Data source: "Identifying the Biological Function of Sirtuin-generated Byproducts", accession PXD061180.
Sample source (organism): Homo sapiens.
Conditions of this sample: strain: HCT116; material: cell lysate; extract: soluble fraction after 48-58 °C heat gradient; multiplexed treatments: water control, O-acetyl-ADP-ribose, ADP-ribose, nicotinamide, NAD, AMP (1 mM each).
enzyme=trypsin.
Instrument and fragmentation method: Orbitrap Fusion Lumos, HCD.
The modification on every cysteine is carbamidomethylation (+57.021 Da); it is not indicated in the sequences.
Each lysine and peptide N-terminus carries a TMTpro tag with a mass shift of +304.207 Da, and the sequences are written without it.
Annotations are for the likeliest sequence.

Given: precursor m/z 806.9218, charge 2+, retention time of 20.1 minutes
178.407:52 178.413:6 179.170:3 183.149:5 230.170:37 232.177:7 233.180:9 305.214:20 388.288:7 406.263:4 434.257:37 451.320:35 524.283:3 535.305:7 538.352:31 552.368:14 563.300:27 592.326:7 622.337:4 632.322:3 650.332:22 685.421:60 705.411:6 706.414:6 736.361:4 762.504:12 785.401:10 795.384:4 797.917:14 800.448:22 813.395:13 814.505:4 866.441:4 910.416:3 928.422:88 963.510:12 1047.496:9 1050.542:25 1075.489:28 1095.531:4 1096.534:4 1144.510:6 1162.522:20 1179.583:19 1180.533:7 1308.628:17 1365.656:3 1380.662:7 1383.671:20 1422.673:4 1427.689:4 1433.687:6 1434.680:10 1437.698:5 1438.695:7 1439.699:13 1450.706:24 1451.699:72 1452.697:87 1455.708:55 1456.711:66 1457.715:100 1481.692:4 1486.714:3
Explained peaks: tag ion 305.214 | a1 406.263 | b1 434.257 | y1 451.320 | a2 535.305 | y2 538.352 | b2 563.300 | a3 622.337 | b3-H2O 632.322 | b3 650.332 | y3 685.421 | a4 785.401 | b4-H2O 795.384 | parent-H2O(2+) 797.917 | y4 800.448 | b4 813.395 | b5-H2O 910.416 | b5 928.422 | y5 963.510 | a6 1047.496 | y6 1050.542 | b6 1075.489 | b7-H2O 1144.510 | b7 1162.522 | y7 1179.583
Proposed peptide: EESYDFSK [confident]
Mods: only the fixed ones
Monoisotopic mass: 1611.8277 Da
Error: +0.8 ppm
Explained intensity: 42%
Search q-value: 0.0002
Protein: Tight junction protein 2 (TJP2, Q9UDY2)
Protein positions: 1004-1011
Organism: Homo sapiens